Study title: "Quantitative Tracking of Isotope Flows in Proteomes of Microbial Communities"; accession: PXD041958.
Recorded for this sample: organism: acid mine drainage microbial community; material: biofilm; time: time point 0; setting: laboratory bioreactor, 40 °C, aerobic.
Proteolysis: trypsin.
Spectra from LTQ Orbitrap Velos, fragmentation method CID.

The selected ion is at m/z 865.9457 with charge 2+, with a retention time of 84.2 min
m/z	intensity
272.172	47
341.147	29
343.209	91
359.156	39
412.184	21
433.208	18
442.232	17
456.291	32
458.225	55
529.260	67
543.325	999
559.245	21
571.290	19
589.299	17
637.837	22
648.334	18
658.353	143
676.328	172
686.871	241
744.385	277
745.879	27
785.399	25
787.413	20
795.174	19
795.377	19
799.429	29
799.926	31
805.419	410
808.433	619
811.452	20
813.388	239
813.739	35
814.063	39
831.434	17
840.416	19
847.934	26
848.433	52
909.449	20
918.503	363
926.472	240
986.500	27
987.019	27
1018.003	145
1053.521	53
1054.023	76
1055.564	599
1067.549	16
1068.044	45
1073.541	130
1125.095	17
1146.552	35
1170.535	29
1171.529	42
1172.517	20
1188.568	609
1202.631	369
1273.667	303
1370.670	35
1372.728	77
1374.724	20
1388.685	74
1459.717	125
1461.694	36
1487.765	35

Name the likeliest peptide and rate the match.
DKDVAFHLFDSIAPR
Reliability: confident, 99%
Competing matches: none in contention

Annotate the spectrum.
272.17 y2, 341.15 b3-H2O, 343.21 y3, 359.16 b3, 433.21 int(DVAF), 456.29 y4, 458.23 b4, 529.26 b5, 543.33 y5, 648.33 a6, 658.35 y6, 676.33 b6, 686.87 y12++, 744.39 y13++, 785.40 a7, 787.41 y7-H2O, 795.38 b7-H2O, 799.43 y14-H2O++, 799.93 y14-NH3++, 805.42 y7, 808.43 y14++, 813.39 b7, 909.45 b8-NH3, 918.50 y8, 926.47 b8, 1055.56 y9, 1073.54 b9, 1188.57 b10, 1202.63 y10, 1273.67 y11, 1370.67 b12-H2O, 1372.73 y12, 1388.69 b12, 1459.72 b13, 1487.77 y13

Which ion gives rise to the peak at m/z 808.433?
The peak at m/z 808.433 belongs to y14++, i.e. the last 14 residues (KDVAFHLFDSIAPR), charge 2+.

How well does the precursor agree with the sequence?
That is an error of -1.1 ppm, since the calculated m/z is 865.9467.

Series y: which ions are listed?
y2, y3, y4, y5, y6, y7, y8, y9, y10, y11, y12, y13 and y14.